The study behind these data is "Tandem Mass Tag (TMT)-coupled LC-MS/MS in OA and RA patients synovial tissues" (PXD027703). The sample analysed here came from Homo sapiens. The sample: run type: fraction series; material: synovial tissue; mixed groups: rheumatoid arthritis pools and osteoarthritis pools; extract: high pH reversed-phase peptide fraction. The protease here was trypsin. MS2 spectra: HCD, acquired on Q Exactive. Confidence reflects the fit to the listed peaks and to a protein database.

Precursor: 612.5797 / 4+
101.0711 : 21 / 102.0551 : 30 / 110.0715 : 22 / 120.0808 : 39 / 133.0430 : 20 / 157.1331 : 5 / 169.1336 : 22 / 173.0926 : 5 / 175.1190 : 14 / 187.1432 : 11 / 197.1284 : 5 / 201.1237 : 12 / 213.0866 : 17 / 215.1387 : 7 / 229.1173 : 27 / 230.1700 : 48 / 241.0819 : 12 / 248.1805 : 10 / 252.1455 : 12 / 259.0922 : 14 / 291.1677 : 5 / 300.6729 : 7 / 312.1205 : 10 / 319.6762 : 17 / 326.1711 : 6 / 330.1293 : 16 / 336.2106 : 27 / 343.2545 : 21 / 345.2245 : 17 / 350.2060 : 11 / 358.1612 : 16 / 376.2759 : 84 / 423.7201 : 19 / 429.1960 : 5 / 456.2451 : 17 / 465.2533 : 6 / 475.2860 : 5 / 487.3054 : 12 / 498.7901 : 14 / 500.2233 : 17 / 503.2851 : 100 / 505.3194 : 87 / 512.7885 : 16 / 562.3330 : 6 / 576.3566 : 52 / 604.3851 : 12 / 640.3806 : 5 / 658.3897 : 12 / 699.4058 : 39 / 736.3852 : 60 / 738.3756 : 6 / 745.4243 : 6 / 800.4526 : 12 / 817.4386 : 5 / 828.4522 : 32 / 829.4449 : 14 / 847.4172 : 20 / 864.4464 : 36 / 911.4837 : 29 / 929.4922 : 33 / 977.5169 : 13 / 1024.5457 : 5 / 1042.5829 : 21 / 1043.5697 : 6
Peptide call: (tmt)-IC(cam)PVETLVEEAIQC(cam)AEK(tmt) - almost certain, 99%
PTMs: a TMT 6/10/11-plex tag on the N-terminus, carbamidomethylation on C2, carbamidomethylation on C14 and a TMT 6/10/11-plex tag on K17; Formula: C100[13C]8H181N23[15N]2O34S2; Theoretical neutral mass: 2446.2853 Da; Share of listed intensity explained: 72%; Backbone bonds with an ion: 11 of 16; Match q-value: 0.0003; Species: Homo sapiens; Measured neutral mass: 2446.290 Da
Ions assigned: Imm-Q = 101.0711, Imm-E = 102.0551, Imm-C(cam) = 133.0430, PV-28 internal = 169.1336, TL-28 internal = 187.1432, PV internal = 197.1284, VE-28 internal = 201.1237, TL internal = 215.1387, VE internal = 229.1173, intact tag = 230.1700, EE-18 internal = 241.0819, EE internal = 259.0922, EEA-18 internal = 312.1205, PVE internal = 326.1711, EEA internal = 330.1293, b1 = 343.2545, VEE internal = 358.1612, y1 = 376.2759, y5-18^2 = 423.7201, VEEA internal = 429.1960, a2 = 475.2860, y2-18 = 487.3054, b2 = 503.2851, y2 = 505.3194, y3 = 576.3566, b4 = 699.4058, y4 = 736.3852, a5 = 800.4526, b5 = 828.4522, y5-17 = 847.4172, y5 = 864.4464, b6-18 = 911.4837, b6 = 929.4922, b7 = 1042.5829